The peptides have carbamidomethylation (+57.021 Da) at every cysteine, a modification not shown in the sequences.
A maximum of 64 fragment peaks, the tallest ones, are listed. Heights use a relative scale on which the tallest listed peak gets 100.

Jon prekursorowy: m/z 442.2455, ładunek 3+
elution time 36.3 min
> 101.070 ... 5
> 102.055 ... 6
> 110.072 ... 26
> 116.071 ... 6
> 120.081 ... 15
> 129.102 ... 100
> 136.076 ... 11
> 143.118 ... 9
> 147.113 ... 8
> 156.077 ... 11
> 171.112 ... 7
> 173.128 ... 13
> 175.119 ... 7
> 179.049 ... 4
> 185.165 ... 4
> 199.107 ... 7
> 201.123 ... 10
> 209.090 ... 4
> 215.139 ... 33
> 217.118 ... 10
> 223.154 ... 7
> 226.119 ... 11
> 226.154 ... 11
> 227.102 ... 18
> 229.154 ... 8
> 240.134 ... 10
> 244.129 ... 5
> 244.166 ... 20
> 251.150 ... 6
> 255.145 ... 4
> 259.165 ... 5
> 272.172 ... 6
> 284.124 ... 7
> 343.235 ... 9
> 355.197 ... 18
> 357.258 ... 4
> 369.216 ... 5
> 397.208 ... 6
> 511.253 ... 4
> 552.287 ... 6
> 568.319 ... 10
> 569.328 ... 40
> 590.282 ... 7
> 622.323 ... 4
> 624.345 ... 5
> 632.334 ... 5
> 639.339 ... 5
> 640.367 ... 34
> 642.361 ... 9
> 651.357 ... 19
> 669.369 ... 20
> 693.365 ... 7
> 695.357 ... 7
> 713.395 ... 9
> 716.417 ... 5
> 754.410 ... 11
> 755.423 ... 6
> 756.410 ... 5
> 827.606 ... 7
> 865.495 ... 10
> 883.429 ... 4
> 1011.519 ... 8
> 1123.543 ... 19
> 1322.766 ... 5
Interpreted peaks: y2 +PV (215.14), y3 +K (343.24), y5 +PE (569.33), b2 +VT (201.12), b5 +RPN (568.32), b6 +T (669.37), y6-NH3 (639.34), b6-H2O (651.36), a2 (173.13), internal PEK (355.20), imm(E) (102.06)
Potential peptides:
#1 VTRPNTSPEKPV (confident)
Modifications: none | Precursor mass error: +0.0 ppm | Share of listed intensity explained: 25% | Bond coverage: 6 of 11 | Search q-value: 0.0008 | Protein: Sodium bicarbonate cotransporter 3 (Slc4a7, Q8BTY2) | Protein's organism: Mus musculus | Stretches of unproven order: V1-T2, R3-N5, P8-E9, P11-V12

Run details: The sample originates from Mus musculus. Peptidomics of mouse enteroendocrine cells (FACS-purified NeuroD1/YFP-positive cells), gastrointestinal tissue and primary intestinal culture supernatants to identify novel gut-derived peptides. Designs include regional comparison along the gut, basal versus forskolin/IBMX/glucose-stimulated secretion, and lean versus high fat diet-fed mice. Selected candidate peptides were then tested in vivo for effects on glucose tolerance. Was there a digestion step? No, the peptides were measured without protease treatment. Instrument of acquisition: Q Exactive.